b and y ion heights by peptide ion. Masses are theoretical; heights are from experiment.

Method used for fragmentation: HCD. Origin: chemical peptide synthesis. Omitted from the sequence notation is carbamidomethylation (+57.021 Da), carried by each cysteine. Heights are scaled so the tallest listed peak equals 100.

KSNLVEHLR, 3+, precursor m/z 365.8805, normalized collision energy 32
175.119[100.00] (y1)
554.305[97.17] (y4)
425.262[66.82] (y3)
653.373[59.61] (y5)
288.203[39.92] (y2)
213.135[21.91] (y3 2+)
766.457[17.31] (y6)
327.190[11.69] (y5 2+)
443.261[11.69] (b4)
330.177[10.46] (b3)
484.270[5.43] (y8 2+)
383.732[4.46] (y6 2+)
542.330[2.55] (b5)

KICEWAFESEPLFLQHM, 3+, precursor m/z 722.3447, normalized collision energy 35
885.465[100.00] (y7)
788.376[93.65] (b6)
287.117[81.79] (y2)
443.236[72.46] (y7 2+)
675.328[68.02] (y5)
935.444[34.50] (b7)
528.260[33.79] (y4)
415.176[25.12] (y3)
717.339[19.26] (b5)
1064.487[17.35] (b8)
531.260[9.96] (b4)
150.058[9.23] (y1)
1101.540[7.46] (y9)
1151.519[6.88] (b9)
394.692[6.49] (b6 2+)
402.217[6.42] (b3)
1280.562[6.24] (b10)
242.186[5.41] (b2)
359.173[4.35] (b5 2+)
468.226[3.82] (b7 2+)
532.747[2.78] (b8 2+)
338.168[2.74] (y5 2+)

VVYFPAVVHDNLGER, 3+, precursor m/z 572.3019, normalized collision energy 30
603.815[100.00] (y11 2+)
677.349[25.85] (y12 2+)
199.144[22.80] (b2)
758.881[20.17] (y13 2+)
840.396[19.80] (y7)
939.464[13.50] (y8)
677.861[12.34] (b12 2+)
1206.623[12.06] (y11)
703.337[7.29] (y6)
519.770[7.24] (y9 2+)
175.119[5.47] (y1)
1038.533[5.35] (y9)
362.207[4.95] (b3)
588.310[4.39] (y5)
1109.570[4.06] (y10)
808.415[3.90] (y14 2+)
420.702[3.82] (y7 2+)
470.236[3.49] (y8 2+)
361.183[2.90] (y3)

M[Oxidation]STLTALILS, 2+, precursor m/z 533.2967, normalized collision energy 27
734.375[100.00] (b7)
219.134[77.34] (y2)
847.459[70.80] (b8)
621.291[18.26] (b6)
106.050[15.94] (y1)
235.075[6.54] (b2)

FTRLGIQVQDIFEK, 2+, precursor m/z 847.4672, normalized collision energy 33
1158.627[100.00] (b10)
423.224[43.75] (y3)
579.817[29.74] (b10 2+)
147.113[29.00] (y1)
1271.711[28.81] (b11)
276.155[25.78] (y2)
816.473[25.63] (b7)
536.308[24.51] (y4)
915.541[23.55] (b8)
1418.779[16.16] (b12)
1043.600[15.06] (b9)
688.414[13.28] (b6)
1547.822[11.54] (b13)
651.335[9.33] (y5)
405.224[8.56] (b3)
249.123[7.70] (b2)
878.462[6.53] (y7)
458.274[6.37] (b8 2+)
779.393[6.27] (y6)
522.303[5.40] (b9 2+)
408.740[4.95] (b7 2+)
1006.520[4.44] (y8)
575.330[3.75] (b5)
636.359[3.69] (b11 2+)
518.309[3.69] (b4)
1289.710[2.01] (y11)
773.933[1.83] (y13 2+)
1176.626[1.74] (y10)
1119.604[1.10] (y9)

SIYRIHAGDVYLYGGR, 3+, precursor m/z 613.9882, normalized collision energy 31
507.262[100.00] (b9 2+)
820.421[60.40] (y14 2+)
728.373[55.27] (y6)
556.796[49.51] (b10 2+)
452.225[48.83] (y4)
565.309[48.07] (y5)
385.719[25.44] (b6 2+)
638.328[22.75] (b11 2+)
999.489[19.01] (y9)
175.119[16.69] (y1)
770.431[14.99] (b6)
827.441[14.84] (y7)
201.123[14.42] (b2)
289.162[13.89] (y3)
421.238[13.01] (b7 2+)
1013.516[12.85] (b9)
1070.526[11.09] (y10)
449.748[11.06] (b8 2+)
694.870[10.97] (b12 2+)
633.372[9.88] (b5)
942.468[9.17] (y8)
1112.585[6.67] (b10)
520.288[5.63] (b4)
604.296[5.30] (y11 2+)
738.889[4.45] (y13 2+)
471.738[3.41] (y8 2+)
226.616[2.87] (y4 2+)

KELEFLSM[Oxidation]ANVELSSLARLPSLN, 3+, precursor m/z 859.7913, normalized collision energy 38
133.061[100.00] (y1)
770.452[59.23] (y7)
1057.600[58.92] (y10)
760.424[48.83] (b6)
970.568[39.52] (y9)
430.230[38.79] (y4)
500.271[33.72] (b4)
699.415[25.31] (y6)
883.536[20.93] (y8)
647.340[20.74] (b5)
639.824[16.96] (b11 2+)
246.145[16.47] (y2)
258.145[15.40] (b2)
371.229[14.26] (b3)

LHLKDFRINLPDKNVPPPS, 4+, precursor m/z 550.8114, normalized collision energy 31
602.012[100.00] (b15 3+)
203.103[57.86] (y2)
634.363[32.79] (b16 3+)
251.150[31.84] (b2)
300.155[29.47] (y3)
397.208[20.42] (y4)
795.959[20.10] (b13 2+)
625.872[19.57] (b10 2+)
569.330[19.01] (b9 2+)
666.714[18.86] (b17 3+)
607.356[17.26] (b5)
568.990[12.57] (b14 3+)
364.234[10.95] (b3)
731.912[10.72] (b12 2+)
530.975[4.06] (b13 3+)
696.385[3.04] (y18 3+)
852.981[2.95] (b14 2+)
797.441[2.09] (y14 2+)
106.050[1.45] (y1)
532.293[1.37] (y10 2+)
492.329[1.36] (b4)
674.398[1.30] (b11 2+)
754.425[1.18] (b6)
417.584[1.16] (b10 3+)
455.767[1.07] (b7 2+)
1250.737[1.07] (b10)
902.515[0.85] (b15 2+)
475.751[0.79] (y9 2+)
951.041[0.74] (b16 2+)
379.889[0.64] (b9 3+)
531.963[0.52] (y14 3+)

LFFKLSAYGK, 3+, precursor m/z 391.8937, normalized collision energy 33
261.160[100.00] (b2)
638.351[58.20] (y6)
525.267[35.77] (y5)
204.134[31.27] (y2)
766.446[26.68] (y7)
367.198[26.10] (y3)
147.113[17.44] (y1)
383.727[14.32] (y7 2+)
438.235[12.82] (y4)
457.261[6.85] (y8 2+)
530.795[4.66] (y9 2+)
536.323[4.65] (b4)
913.514[4.25] (y8)
408.228[1.75] (b3)

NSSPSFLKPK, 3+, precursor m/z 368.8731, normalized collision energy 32
244.166[100.00] (y2)
408.753[68.36] (y7 2+)
719.445[47.78] (y6)
372.261[35.42] (y3)
485.345[28.76] (y4)
632.413[27.56] (y5)
147.113[18.14] (y1)
202.082[12.20] (b2)
360.226[9.81] (y6 2+)
316.710[6.12] (y5 2+)
816.498[4.66] (y7)
243.176[3.74] (y4 2+)
452.269[3.71] (y8 2+)
186.634[1.13] (y3 2+)
289.114[0.87] (b3)
122.586[0.45] (y2 2+)